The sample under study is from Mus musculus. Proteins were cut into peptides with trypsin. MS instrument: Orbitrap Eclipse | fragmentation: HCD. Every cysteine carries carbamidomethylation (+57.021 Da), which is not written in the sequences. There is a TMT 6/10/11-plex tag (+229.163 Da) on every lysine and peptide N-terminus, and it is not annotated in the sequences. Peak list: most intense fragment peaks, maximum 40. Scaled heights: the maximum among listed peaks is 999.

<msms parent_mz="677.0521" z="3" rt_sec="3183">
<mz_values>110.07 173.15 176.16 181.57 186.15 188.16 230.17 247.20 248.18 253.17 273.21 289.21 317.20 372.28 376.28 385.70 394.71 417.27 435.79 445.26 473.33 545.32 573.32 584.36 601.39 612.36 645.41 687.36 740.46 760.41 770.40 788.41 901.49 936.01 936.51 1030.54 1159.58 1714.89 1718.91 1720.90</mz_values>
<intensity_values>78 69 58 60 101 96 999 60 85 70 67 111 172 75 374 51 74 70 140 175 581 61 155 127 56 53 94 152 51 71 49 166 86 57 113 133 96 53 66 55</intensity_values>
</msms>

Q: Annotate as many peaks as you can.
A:
m/z 230.17: cleaved tag
m/z 289.21: a1
m/z 317.20: b1
m/z 376.28: y1
m/z 417.27: a2
m/z 435.79: y5^2
m/z 445.26: b2
m/z 473.33: y2
m/z 545.32: a3
m/z 573.32: b3
m/z 584.36: y3-NH3
m/z 601.39: y3
m/z 687.36: b4
m/z 740.46: y4-NH3
m/z 760.41: a5
m/z 770.40: b5-H2O
m/z 788.41: b5
m/z 901.49: b6
m/z 1030.54: b7
m/z 1159.58: b8

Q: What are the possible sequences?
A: SQQNTLEELRQPK
Confidence: near certain
Alternative assignments: none in contention

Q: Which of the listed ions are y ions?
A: y1, y2, y3 and y5.

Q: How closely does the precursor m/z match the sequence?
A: Using the theoretical m/z of 677.0529, one obtains an error of -1.2 ppm.